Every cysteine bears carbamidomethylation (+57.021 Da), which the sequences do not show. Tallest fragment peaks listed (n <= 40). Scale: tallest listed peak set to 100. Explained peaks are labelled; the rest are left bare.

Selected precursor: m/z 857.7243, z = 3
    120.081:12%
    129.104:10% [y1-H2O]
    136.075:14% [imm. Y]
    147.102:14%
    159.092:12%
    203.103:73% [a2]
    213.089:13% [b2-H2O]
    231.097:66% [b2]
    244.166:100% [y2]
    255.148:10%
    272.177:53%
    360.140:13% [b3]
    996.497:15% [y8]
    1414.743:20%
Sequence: TEEEGSDYLVDHSIVMYLMDPK (prob. 0.60) or other (prob. 0.40)
Observed mass: 2570.151 Da

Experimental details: Sample from Solanum lycopersicum. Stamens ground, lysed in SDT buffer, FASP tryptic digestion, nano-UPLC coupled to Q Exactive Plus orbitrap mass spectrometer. The proteins were cleaved with trypsin.